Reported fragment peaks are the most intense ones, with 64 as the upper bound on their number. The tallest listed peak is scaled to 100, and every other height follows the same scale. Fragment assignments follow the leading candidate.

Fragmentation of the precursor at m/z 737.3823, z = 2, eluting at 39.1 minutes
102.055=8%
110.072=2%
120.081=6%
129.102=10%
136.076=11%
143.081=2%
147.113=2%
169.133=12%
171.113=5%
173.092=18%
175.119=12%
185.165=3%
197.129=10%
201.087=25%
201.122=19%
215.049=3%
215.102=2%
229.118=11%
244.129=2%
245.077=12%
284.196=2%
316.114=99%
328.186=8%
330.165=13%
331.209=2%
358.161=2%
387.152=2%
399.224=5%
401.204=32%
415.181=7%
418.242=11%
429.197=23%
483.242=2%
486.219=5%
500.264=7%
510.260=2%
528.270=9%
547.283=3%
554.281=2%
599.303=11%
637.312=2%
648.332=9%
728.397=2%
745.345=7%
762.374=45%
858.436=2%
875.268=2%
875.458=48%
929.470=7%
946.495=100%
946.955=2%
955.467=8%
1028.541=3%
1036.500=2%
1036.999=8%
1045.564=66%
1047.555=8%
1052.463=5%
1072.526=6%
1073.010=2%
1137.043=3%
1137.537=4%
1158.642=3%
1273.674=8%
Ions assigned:
* 102.055 = immonium E
* 171.113 = internal-VA
* 173.092 = a2
* 175.119 = y1
* 201.087 = b2
* 201.122 = internal-DI-28
* 229.118 = internal-DI
* 245.077 = internal-ED
* 284.196 = internal-IVA
* 316.114 = b3
* 328.186 = internal-DIV
* 358.161 = internal-EDI
* 399.224 = internal-DIVA
* 401.204 = a4
* 429.197 = b4
* 510.260 = b5-18
* 528.270 = b5
* 599.303 = b6
* 648.332 = y6
* 745.345 = y7-17
* 762.374 = y7
* 858.436 = y8-17
* 875.458 = y8
* 929.470 = y9-17
* 946.495 = y9
* 1028.541 = y10-17
* 1045.564 = y10
* 1158.642 = y11
* 1273.674 = y12
Sequences that fit:
1) AEDIVAINSESGIR | high
PTMs: none | Theoretical neutral mass: 1472.7471 Da | Error: +2.0 ppm | Precursor neutral mass: 1472.750 Da | Stretches of unproven order: A1-E2, S9-I13

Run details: enzyme=trypsin. Run on Q Exactive HF.